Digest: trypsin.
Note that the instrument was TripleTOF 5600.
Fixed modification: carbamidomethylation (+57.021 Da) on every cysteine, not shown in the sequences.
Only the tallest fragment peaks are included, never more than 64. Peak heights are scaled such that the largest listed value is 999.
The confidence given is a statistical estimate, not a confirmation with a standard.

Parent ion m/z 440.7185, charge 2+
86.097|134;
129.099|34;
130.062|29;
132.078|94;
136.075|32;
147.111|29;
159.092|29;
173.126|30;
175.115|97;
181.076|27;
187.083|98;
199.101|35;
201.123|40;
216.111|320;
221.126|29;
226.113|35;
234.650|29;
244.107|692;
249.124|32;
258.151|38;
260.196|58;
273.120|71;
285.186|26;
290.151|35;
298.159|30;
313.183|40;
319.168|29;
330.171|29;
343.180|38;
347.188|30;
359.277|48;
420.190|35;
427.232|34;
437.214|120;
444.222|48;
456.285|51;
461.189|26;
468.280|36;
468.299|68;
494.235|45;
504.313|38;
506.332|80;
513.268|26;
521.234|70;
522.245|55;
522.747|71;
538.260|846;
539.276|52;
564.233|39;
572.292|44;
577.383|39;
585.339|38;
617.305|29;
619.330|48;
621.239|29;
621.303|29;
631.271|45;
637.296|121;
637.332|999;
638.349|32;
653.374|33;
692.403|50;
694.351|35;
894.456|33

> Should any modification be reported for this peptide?
Modifications to report: none.

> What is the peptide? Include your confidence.
GWVTFDR
Confidence: 98%
Not ruled out: none

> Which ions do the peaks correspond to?
imm W (159.092), int VT (201.123), a2 (216.111), int TF-CO (221.126), b2 (244.107), int TF (249.124), y2-NH3 (273.120), y2 (290.151), y5^2 (319.168), b3 (343.180), y3-NH3 (420.190), y3 (437.214), b4 (444.222), y4-NH3 (521.234), y4 (538.260), y5-H2O (619.330), y5 (637.332)